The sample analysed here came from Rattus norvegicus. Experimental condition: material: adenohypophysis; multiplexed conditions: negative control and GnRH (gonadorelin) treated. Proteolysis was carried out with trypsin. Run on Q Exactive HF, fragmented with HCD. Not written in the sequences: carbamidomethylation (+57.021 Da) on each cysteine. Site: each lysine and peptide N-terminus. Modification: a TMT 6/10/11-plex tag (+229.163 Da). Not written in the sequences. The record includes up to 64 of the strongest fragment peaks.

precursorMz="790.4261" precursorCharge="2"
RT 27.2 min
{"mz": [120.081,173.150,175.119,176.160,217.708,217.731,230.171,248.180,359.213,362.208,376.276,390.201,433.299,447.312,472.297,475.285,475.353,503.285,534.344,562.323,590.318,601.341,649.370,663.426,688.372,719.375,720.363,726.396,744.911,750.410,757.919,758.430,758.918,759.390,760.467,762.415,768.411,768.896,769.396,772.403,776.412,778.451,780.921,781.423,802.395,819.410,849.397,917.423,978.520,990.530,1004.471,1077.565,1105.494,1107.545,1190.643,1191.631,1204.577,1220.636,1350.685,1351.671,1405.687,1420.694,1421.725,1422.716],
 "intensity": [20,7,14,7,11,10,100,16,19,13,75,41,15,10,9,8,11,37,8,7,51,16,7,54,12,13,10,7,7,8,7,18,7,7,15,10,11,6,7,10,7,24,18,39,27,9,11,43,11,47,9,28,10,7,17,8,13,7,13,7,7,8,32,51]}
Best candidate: CLSPDDSTVK [99%]
PTMs: only the fixed ones
Calculated monoisotopic mass: 1578.8329 Da
Precursor mass error: +3.0 ppm
Matched intensity: 54%
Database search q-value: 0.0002
Annotated peaks: 376.28: y1, 663.43: y4, 778.45: y5, 990.53: y7, 1077.57: y8, 1190.64: y9, 390.20: b1, 503.29: b2, 590.32: b3, 802.40: b5, 917.42: b6, 1105.49: b8, 1204.58: b9, 362.21: a1, 475.29: a2, 562.32: a3, 781.42: parent-H2O²⁺, 230.17: intact tag